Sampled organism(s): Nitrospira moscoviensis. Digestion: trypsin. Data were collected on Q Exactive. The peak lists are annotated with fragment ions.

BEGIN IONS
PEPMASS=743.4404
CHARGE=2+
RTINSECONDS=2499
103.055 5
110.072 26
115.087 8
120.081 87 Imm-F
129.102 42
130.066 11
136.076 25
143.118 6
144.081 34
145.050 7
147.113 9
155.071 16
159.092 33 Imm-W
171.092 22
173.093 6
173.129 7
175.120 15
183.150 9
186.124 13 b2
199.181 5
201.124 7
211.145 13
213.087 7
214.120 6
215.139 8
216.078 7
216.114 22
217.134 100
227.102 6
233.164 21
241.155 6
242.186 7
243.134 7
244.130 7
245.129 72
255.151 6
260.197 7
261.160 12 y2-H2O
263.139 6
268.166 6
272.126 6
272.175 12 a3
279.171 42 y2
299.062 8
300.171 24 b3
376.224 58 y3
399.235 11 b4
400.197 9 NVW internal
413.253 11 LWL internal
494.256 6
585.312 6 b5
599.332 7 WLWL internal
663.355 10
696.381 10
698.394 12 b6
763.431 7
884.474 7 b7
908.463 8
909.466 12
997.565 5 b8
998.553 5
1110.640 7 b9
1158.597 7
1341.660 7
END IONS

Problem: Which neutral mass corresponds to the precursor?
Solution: First m/z − 1.00728, then × 2: 1484.866 Da.

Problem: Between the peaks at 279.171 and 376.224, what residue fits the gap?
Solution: A gap of 97.053 fits proline (P), residue mass 97.053.

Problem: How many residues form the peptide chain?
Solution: Its length is 12 residues.

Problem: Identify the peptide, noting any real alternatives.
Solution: GKNVWLWLLPFL
Est. probability: 99%

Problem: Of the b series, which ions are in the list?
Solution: b2, b3, b4, b5, b6, b7, b8 and b9.

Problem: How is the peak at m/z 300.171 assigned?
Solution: The signal at m/z 300.171 corresponds to b3, namely the first 3 residues (GKN), charge 1+.

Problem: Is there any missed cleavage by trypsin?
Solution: Uncut after K2; total 1.

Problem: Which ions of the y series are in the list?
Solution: y2 and y3.